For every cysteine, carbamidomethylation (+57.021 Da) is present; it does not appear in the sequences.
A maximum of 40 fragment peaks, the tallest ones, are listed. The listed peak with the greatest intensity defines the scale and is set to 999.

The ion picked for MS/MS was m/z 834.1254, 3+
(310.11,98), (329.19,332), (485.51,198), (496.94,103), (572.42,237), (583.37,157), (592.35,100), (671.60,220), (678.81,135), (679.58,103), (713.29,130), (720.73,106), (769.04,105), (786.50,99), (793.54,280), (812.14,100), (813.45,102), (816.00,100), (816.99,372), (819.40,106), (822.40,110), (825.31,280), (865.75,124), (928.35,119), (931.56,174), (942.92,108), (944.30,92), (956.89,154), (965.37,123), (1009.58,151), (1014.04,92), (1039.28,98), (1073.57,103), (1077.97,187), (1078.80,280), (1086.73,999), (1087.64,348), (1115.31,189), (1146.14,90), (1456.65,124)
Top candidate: KEVLLSAGAFQSPQLLM[Oxidation]VSGVGPR (90%)
Mods: oxidation on M17
Precursor error: +1.0 ppm
Share of listed intensity explained: 41%
Bond coverage: 9 of 23
From protein: Glucose-methanol-choline oxidoreductase N-terminal domain-containing protein (BN1708_009654, A0A0G4KJM9)
Position in protein: 316-339
Organism: Verticillium longisporum
Neutral mass: 2499.354 Da
Residues whose order the peaks leave open: K1-L5, S6-Q11, S12-Q14, L16-M17, G20-V21, P23-R24
Peak annotations:
b(21)(2+) 1086.73
y(3) 329.19
y(6) 572.42
y(7) 671.60
y(5) 485.51
b(22)(2+) 1115.31
y(9) 931.56
b(5) 583.37
y(13)(2+) 678.81
b(14) 1456.65
b(18)(2+) 965.37

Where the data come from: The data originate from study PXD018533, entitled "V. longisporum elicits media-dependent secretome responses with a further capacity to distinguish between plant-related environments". Organism of origin: Verticillium longisporum. Conditions of this sample: strain: Vl43; material: culture supernatant (exoproteome); medium: simulated xylem medium; time: 4 days in test medium after 4 days pre-culture. Digestion of the proteins employed trypsin. Tandem mass spectra were obtained on LTQ Orbitrap Velos by means of CID fragmentation. Low-resolution MS/MS; allow 0.5 m/z on fragment masses.